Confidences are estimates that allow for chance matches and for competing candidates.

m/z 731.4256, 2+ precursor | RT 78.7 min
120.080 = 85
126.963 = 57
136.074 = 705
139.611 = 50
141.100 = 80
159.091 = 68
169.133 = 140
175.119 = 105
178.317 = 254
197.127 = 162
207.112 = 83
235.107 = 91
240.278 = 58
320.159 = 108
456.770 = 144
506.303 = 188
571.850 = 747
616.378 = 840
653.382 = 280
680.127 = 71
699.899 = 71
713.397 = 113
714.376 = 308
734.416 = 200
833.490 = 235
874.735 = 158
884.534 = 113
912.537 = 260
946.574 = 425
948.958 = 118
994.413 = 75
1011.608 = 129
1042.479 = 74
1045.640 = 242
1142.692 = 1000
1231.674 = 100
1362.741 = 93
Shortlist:
* VGYPVLVRPSYVL [confident]
Calculated monoisotopic mass: 1460.8391 Da | Error: -1.7 ppm | Explained intensity: 56% | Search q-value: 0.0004 | Observed mass: 1460.837 Da | Cleavage: one end was not made by the enzyme | Stretches of unproven order: V1-G2, P9-Y11, V12-L13
Peak identities:
136.074 immonium Y
169.133 internal-PV-CO
197.127 internal-PV
320.159 b3
571.850 y10²⁺
653.382 y11²⁺
734.416 y6
833.490 y7
884.534 b8
946.574 y8
1045.640 y9
1142.692 y10
1231.674 b11

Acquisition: Organisms in this study: Yarrowia lipolytica and Rhodotorula toruloides. Recorded for this sample: strain: IFO0880; material: cells; method: label-free data-dependent acquisition, Orbitrap Fusion Lumos. The sample was digested using trypsin. MS2 fragmentation method: HCD.